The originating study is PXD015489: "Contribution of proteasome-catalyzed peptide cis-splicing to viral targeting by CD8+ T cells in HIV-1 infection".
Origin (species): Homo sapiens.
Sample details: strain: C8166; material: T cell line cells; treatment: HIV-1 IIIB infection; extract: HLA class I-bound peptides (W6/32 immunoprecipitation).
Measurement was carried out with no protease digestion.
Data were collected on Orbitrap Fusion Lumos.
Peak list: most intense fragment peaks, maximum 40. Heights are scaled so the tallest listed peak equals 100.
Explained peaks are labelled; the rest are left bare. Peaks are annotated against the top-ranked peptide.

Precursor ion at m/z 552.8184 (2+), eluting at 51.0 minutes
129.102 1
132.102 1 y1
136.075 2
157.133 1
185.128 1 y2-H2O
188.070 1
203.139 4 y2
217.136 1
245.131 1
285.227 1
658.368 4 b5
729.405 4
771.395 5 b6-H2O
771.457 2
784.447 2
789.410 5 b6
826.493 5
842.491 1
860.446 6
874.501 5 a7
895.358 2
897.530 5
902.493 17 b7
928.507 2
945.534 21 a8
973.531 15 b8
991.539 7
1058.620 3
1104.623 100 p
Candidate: MERLKMLAL, 0.99
PTMs: none; Chemical formula: C48H89N13O12S2; Theoretical neutral mass: 1103.6195 Da; Precursor error: +2.5 ppm; Matched intensity: 79%; Source protein: Transcriptional repressor p66-beta (GATAD2B, Q8WXI9); Residues: 40-48; Organism: Homo sapiens; Precursor neutral mass: 1103.622 Da; Stretches of unproven order: M1-K5